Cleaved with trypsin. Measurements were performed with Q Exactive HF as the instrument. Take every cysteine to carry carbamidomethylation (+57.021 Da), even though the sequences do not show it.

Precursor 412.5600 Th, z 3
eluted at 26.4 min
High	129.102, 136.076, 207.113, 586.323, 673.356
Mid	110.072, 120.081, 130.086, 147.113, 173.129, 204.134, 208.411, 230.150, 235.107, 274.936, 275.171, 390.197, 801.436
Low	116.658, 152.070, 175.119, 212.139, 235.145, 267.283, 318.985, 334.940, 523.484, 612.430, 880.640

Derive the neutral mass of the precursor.
1234.658 Da; that is (m/z − 1.00728) times 3.

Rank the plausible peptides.
1) AYVTKSPVDAGK [99%]

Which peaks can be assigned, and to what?
147.113 -> y1; 204.134 -> y2; 275.171 -> y3; 390.197 -> y4; 586.323 -> y6; 673.356 -> y7; 801.436 -> y8; 235.107 -> b2; 129.102 -> y1-18; 130.086 -> y1-17; 207.113 -> a2; 212.139 -> internal TK-18; 230.150 -> internal TK; 136.076 -> imm Y

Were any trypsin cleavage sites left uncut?
The peptide has 1, after K5.

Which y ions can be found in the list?
y1, y2, y3, y4, y6, y7 and y8.

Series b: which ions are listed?
b2.

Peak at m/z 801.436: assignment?
The ion y8 accounts for m/z 801.436: the last 8 residues (KSPVDAGK), charge 1+.